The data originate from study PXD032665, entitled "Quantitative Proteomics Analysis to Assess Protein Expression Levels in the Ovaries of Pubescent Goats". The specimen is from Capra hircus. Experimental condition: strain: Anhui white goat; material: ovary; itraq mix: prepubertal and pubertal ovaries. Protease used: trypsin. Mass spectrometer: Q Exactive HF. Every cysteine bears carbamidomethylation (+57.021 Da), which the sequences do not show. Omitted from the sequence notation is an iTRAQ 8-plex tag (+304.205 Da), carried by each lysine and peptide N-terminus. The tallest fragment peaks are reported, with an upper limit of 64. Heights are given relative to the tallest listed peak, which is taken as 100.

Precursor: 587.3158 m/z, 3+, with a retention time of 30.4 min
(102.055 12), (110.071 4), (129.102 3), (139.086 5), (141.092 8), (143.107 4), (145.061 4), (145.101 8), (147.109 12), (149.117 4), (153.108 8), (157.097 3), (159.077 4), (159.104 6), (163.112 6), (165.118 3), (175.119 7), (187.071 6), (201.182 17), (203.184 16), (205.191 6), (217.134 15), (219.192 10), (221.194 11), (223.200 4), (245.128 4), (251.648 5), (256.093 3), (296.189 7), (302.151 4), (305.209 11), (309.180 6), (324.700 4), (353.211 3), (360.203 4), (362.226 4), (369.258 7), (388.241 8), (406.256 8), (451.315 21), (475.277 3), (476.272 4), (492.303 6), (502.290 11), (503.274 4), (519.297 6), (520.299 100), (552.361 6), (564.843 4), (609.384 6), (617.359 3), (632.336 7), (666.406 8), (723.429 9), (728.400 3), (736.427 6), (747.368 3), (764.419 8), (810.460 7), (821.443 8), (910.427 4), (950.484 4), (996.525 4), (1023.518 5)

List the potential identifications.
* TNPFGESGGGTK - near certain, 99%

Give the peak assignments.
520.299 → b2
451.315 → y1
217.134 → PF-CO internal
102.055 → immonium E
502.290 → b2-H2O
305.209 → tag ion
723.429 → y5
406.256 → b1
821.443 → b5
666.406 → y4
764.419 → b4
810.460 → y6
296.189 → y3-H2O(2+)
609.384 → y3
187.071 → GE internal
736.427 → a4
492.303 → a2
552.361 → y2
245.128 → PF internal
145.061 → SG internal
302.151 → PFG internal
503.274 → b2-NH3
324.700 → y4-H2O(2+)
159.077 → GT internal
950.484 → b6
996.525 → y8
617.359 → b3
353.211 → y5-H2O(2+)